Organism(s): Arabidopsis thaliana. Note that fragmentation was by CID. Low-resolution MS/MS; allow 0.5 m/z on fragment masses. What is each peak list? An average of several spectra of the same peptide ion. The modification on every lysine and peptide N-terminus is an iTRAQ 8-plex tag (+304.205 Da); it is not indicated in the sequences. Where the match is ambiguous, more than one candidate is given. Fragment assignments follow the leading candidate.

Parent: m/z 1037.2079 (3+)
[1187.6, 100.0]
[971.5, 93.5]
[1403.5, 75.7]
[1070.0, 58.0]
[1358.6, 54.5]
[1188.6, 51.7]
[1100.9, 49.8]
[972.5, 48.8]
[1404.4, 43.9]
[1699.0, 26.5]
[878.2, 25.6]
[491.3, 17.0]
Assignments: 491.3 [b(1)+] | 971.5 [y(8)+] | 972.5 [y(8)+ iso1] | 1070.0 [b(13)++] | 1187.6 [y(10)+] | 1188.6 [y(10)+ iso1] | 1699.0 [y(15)+]
Rank 1: WKPEFDLVEGLTDSYNLDFGR (60%)